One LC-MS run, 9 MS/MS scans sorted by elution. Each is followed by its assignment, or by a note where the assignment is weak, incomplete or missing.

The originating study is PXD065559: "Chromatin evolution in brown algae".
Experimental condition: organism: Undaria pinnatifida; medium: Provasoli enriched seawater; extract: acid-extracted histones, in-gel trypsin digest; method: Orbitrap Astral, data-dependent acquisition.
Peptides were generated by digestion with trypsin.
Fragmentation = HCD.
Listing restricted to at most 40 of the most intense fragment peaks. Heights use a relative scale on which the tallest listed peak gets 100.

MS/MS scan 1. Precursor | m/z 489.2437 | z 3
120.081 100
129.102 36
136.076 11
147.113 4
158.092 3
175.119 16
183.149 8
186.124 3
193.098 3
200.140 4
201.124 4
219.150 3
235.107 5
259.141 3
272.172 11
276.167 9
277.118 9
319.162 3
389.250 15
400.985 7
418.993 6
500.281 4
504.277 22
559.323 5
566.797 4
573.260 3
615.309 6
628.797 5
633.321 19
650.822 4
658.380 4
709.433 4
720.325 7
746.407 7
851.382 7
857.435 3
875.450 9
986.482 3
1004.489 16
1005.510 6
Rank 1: [+27.9949]-FSAKEELEDLTR
Posterior probability: 0.85
Other candidates: n/a
Peak annotations: 120.08 [immonium F], 158.09 [y1-NH3], 175.12 [y1], 186.12 [y3-H2O^2+], 200.14 [internal AK], 235.11 [a2], 259.14 [y2-NH3], 276.17 [y2], 389.25 [y3], 504.28 [y4], 566.80 [y9^2+], 573.26 [b5-H2O], 615.31 [y5-H2O], 633.32 [y5], 720.33 [b6], 746.41 [y6], 857.44 [y7-H2O], 875.45 [y7], 986.48 [y8-H2O], 1004.49 [y8]

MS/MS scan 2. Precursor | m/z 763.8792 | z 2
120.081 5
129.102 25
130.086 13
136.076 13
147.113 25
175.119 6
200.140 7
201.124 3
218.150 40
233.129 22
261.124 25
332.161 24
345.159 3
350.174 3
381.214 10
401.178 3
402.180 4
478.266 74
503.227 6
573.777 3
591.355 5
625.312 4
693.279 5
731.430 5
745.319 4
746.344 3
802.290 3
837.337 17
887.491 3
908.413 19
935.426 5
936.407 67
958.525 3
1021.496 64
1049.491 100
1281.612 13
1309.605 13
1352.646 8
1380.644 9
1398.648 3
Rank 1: [+27.9949]-SERYESGVIPYAK
Posterior probability: 0.70
Other candidates: S[+27.9949]ERYESGVIPYAK, probability 0.10
Peak annotations for the leading candidate: 129.10 [y1-H2O], 130.09 [y1-NH3], 136.08 [immonium Y], 147.11 [y1], 200.14 [y2-H2O], 201.12 [y2-NH3], 218.15 [y2], 233.13 [internal PY-CO], 261.12 [internal PY], 332.16 [internal PYA], 381.21 [y3], 401.18 [b3], 478.27 [y4], 573.78 [b10^2+], 591.36 [y5], 693.28 [b5], 837.34 [b7], 908.41 [a8], 936.41 [b8], 1021.50 [a9], 1049.49 [b9], 1281.61 [a11], 1309.61 [b11], 1352.65 [a12], 1380.64 [b12]

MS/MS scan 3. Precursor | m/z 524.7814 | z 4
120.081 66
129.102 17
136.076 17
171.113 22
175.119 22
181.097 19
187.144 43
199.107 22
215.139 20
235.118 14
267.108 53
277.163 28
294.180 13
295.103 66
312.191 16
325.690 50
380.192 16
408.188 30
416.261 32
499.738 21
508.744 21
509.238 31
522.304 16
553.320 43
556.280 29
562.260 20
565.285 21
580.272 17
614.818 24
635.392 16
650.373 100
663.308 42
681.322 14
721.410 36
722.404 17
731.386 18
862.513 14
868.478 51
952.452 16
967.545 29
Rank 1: AELSAIVSLDEVFIKWM[+15.9949]K at M+1
Posterior probability: 0.45
Other candidates: n/a
Peak annotations: 120.08 [immonium F], 129.10 [y1-H2O], 721.41 [y5], 868.48 [y6], 967.55 [y7]

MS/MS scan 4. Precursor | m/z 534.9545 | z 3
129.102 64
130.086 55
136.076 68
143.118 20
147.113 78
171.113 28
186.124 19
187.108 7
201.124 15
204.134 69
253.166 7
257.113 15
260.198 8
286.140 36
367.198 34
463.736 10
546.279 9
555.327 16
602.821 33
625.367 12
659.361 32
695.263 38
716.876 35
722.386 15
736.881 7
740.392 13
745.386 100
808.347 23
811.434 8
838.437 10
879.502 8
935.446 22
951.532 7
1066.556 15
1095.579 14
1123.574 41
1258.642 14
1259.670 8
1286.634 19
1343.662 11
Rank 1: LGDILRPLNS[+27.9949]EYGK
Posterior probability: 0.80
Other candidates: n/a
Peak annotations: 129.10 [y1-H2O], 130.09 [y1-NH3], 136.08 [immonium Y], 143.12 [a2], 147.11 [y1], 171.11 [b2], 186.12 [y2-H2O], 187.11 [y2-NH3], 204.13 [y2], 286.14 [b3], 367.20 [y3], 546.28 [y9^2+], 602.82 [y10^2+], 659.36 [y11^2+], 716.88 [y12^2+], 745.39 [y13^2+], 935.45 [y8]

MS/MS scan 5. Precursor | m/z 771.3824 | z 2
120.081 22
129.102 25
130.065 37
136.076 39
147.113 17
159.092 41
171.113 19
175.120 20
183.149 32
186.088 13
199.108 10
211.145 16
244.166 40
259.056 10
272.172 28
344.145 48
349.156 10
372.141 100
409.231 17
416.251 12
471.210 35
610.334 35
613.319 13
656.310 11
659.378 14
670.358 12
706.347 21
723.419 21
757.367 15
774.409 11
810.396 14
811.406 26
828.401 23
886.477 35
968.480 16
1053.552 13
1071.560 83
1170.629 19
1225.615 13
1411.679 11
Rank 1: [+27.9949]-DDLVGQYIGHTAPK
Posterior probability: 0.85
Other candidates: n/a
Peak annotations: 129.10 [y1-H2O], 136.08 [immonium Y], 147.11 [y1], 171.11 [internal IG], 186.09 [internal GQ], 244.17 [y2], 259.06 [b2], 344.15 [a3], 372.14 [b3], 416.25 [y4], 471.21 [b4], 610.33 [y6], 723.42 [y7], 886.48 [y8], 1053.55 [y10-H2O], 1071.56 [y10], 1170.63 [y11]

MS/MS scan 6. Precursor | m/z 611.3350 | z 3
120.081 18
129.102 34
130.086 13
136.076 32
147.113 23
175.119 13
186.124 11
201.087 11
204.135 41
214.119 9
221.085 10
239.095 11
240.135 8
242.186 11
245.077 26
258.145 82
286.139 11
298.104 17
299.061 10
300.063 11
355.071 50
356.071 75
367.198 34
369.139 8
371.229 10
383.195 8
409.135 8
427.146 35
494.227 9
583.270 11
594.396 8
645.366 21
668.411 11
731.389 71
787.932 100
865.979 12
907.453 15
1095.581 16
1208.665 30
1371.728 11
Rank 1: [+27.9949]-TKLGDILRPLNSEYGK
Posterior probability: 0.50
Other candidates: TK[+27.9949]LGDILRPLNSEYGK, probability 0.30; T[+27.9949]KLGDILRPLNSEYGK, probability 0.10
Peak annotations for the leading candidate: 129.10 [y1-H2O], 130.09 [y1-NH3], 136.08 [immonium Y], 147.11 [y1], 186.12 [y2-H2O], 204.14 [y2], 240.14 [b2-H2O], 242.19 [internal KL], 258.15 [b2], 286.14 [internal LGD], 367.20 [y3], 371.23 [b3], 583.27 [y5], 645.37 [y11^2+], 731.39 [y13^2+], 787.93 [y14^2+], 907.45 [y8]

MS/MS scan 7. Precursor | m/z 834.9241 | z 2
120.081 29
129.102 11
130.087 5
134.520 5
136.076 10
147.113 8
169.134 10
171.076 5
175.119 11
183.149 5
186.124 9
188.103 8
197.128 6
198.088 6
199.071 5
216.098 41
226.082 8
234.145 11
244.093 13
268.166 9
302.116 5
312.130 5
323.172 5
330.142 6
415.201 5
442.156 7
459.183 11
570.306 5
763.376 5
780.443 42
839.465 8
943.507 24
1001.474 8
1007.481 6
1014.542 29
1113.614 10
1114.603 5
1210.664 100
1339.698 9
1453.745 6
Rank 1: NTNQ[+0.9840]PVAYPIFTFR
Posterior probability: 0.99
Other candidates: n/a
Peak annotations: 120.08 [immonium F], 136.08 [immonium Y], 169.13 [internal PV-CO], 175.12 [y1], 188.10 [a2], 197.13 [internal PV], 198.09 [b2-H2O], 199.07 [b2-NH3], 216.10 [b2], 244.09 [internal NQ[+0.9840]], 268.17 [internal PVA], 312.13 [b3-H2O], 330.14 [b3], 442.16 [b4-NH3], 459.18 [b4], 570.31 [y4], 780.44 [y6], 943.51 [y7], 1014.54 [y8], 1113.61 [y9], 1210.66 [y10], 1339.70 [y11], 1453.75 [y12]

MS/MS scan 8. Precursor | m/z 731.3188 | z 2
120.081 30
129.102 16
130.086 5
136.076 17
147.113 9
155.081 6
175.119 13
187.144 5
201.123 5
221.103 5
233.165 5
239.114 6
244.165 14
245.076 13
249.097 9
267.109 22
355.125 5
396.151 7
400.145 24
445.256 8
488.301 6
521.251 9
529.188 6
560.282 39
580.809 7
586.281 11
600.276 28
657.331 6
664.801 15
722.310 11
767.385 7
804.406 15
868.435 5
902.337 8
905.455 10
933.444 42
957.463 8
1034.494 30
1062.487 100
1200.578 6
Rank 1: [+27.9949]-FLRDPFEEHED
Posterior probability: 0.85
Other candidates: n/a
Peak annotations: 120.08 [immonium F], 239.11 [internal EH-CO], 245.08 [y2-H2O], 249.10 [internal EH-H2O], 267.11 [internal EH], 396.15 [internal EEH], 400.15 [y3], 445.26 [b3], 529.19 [y4], 560.28 [b4], 600.28 [b9^2+], 657.33 [b5], 664.80 [b10^2+], 722.31 [precursor-H2O^2+], 804.41 [b6], 905.46 [a7], 933.44 [b7], 1034.49 [a8], 1062.49 [b8]

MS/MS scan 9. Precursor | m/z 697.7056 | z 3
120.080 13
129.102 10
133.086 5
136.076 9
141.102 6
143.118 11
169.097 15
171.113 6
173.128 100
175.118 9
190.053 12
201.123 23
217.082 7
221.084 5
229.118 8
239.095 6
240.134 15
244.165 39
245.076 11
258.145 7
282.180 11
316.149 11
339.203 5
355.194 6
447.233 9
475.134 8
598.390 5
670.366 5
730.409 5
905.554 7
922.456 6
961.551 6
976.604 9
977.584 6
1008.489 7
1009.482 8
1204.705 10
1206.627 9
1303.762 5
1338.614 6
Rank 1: SLDES[+27.9949]DLVDIAGHILLQPK
Posterior probability: 0.30
Other candidates: [+27.9949]-SLDESDLVDIAGHILLQPK, probability 0.05
Peak annotations for the leading candidate: 129.10 [y1-H2O], 173.13 [a2], 201.12 [b2], 217.08 [internal DE-CO], 229.12 [internal LD], 244.17 [y2], 245.08 [internal DE], 316.15 [b3], 339.20 [internal LQP], 355.19 [y3-NH3], 598.39 [y5], 905.55 [y8], 1204.71 [y11], 1303.76 [y12]